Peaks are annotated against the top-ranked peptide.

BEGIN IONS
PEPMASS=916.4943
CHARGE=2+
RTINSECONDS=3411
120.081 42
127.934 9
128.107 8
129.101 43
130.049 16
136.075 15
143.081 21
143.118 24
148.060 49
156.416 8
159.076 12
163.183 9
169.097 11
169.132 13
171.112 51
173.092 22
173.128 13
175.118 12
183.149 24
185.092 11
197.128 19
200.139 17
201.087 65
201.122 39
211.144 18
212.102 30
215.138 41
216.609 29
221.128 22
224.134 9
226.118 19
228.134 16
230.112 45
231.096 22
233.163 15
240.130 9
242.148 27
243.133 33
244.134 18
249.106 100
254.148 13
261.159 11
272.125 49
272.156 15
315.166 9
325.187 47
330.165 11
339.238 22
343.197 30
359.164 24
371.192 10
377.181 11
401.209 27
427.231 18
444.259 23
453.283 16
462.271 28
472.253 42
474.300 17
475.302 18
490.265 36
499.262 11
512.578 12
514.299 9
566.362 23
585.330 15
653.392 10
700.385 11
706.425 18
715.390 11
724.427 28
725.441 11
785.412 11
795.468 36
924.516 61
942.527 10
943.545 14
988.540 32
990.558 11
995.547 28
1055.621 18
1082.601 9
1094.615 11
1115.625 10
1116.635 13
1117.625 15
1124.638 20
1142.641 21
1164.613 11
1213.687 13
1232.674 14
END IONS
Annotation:
immonium F 120.081
y1-H2O 130.049
a2 143.118
y1 148.060
b2 171.112
int GAT-H2O 212.102
b3-H2O 224.134
int GAT 230.112
y2-H2O 231.096
b3 242.148
y2 249.106
int AAE 272.125
int NIS 315.166
b4-H2O 325.187
y3-H2O 330.165
int PIK 339.238
b4 343.197
int AEAV 371.192
int GATF 377.181
int PIKN 453.283
a5 462.271
b5-H2O 472.253
b5 490.265
int PIKNI 566.362
int PIKNIS 653.392
b9-H2O 924.516
b9 942.527
b10 1055.621
b11-H2O 1124.638
b11 1142.641
b12 1213.687
Best hit: LGATFPIKNISAAEAVTE
Probability correct: 0.99
Elemental formula: C82H134N20O27 | Bond coverage: 10 of 17 | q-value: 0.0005 | Neutral mass: 1830.974 Da | Termini: one end was not made by the enzyme

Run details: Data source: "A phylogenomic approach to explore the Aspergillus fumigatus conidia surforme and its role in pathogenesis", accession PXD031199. The sample: material: conidial surface peptides (trypsin shaving); medium: potato dextrose agar. The proteins were cleaved with trypsin. Which instrument? Q Exactive HF.